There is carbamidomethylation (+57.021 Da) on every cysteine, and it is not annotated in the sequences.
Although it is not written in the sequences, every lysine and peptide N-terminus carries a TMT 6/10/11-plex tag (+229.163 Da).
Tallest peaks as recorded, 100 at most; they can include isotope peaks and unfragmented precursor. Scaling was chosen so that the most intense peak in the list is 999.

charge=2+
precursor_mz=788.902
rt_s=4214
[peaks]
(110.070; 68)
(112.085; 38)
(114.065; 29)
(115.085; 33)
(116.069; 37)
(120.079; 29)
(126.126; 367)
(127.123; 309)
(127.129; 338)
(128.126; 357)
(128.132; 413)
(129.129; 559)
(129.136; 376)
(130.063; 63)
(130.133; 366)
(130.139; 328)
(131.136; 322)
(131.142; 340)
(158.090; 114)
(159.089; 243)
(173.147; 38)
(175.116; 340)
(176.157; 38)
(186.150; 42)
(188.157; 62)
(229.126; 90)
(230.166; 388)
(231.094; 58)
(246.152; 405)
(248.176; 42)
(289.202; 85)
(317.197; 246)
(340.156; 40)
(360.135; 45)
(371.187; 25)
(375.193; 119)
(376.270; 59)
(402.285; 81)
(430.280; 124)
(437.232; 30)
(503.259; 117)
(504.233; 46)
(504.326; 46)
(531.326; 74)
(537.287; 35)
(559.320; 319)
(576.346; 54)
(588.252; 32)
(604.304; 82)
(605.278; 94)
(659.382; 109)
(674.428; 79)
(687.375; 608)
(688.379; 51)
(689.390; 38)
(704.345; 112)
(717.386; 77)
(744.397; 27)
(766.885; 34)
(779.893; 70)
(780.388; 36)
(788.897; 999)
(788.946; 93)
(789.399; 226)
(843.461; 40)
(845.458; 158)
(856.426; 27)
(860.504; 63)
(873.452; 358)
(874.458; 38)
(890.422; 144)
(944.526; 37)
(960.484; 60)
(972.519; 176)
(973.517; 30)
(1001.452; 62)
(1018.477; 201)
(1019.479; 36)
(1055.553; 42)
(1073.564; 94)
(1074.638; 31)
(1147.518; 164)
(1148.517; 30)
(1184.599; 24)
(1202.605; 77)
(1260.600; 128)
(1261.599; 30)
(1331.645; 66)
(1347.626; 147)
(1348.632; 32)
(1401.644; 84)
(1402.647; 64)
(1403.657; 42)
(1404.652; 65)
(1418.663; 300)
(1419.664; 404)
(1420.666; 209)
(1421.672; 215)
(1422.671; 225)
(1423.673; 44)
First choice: SLEQWVTEEAR
Certainty: very strong, 99%
Theoretical neutral mass: 1575.8096 Da
Explained intensity: 77%
Protein match: Cytochrome P450 (Cyp2d22, Q9JKY7)
Measured neutral mass: 1575.789 Da
Explained peaks: immonium R-NH3 at 112.085 | tag reporter at 126.126 | tag reporter at 127.123 | tag reporter at 127.129 | tag reporter at 128.126 | tag reporter at 128.132 | tag reporter at 129.129 | tag reporter at 129.136 | tag reporter at 130.133 | tag reporter at 130.139 | tag reporter at 131.136 | tag reporter at 131.142 | y1-NH3 at 158.090 | immonium W at 159.089 | y1 at 175.116 | y2-NH3 at 229.126 | intact tag at 230.166 | TE internal at 231.094 | y2 at 246.152 | a1 at 289.202 | b1 at 317.197 | TEE internal at 360.135 | LEQ internal at 371.187 | y3 at 375.193 | a2 at 402.285 | b2 at 430.280 | y4 at 504.233 | a3 at 531.326 | b3 at 559.320 | y5-NH3 at 588.252 | y5 at 605.278 | a4 at 659.382 | b4 at 687.375 | b4 13C at 688.379 | y6 at 704.345 | p-H2O++ at 779.893 | p-H2O++ 13C at 780.388 | p++ at 788.897 | p++ 13C at 789.399 | a5 at 845.458 | b5-NH3 at 856.426 | b5 at 873.452 | b5 13C at 874.458 | y7 at 890.422 | a6 at 944.526 | b6 at 972.519 | b6 13C at 973.517 | y8-NH3 at 1001.452 | y8 at 1018.477 | y8 13C at 1019.479 | b7-H2O at 1055.553 | b7 at 1073.564 | y9 at 1147.518 | y9 13C at 1148.517 | b8-H2O at 1184.599 | b8 at 1202.605 | y10 at 1260.600 | y10 13C at 1261.599 | b9 at 1331.645

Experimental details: The sample was prepared from Mus musculus. Experimental condition: run type: fraction series; material: striatum; mixed conditions: vehicle + L-dopa and sitagliptin + L-dopa; fraction: fraction 11. Enzyme used for proteolysis: trypsin. Instrument: Orbitrap Exploris 240; fragmentation: HCD.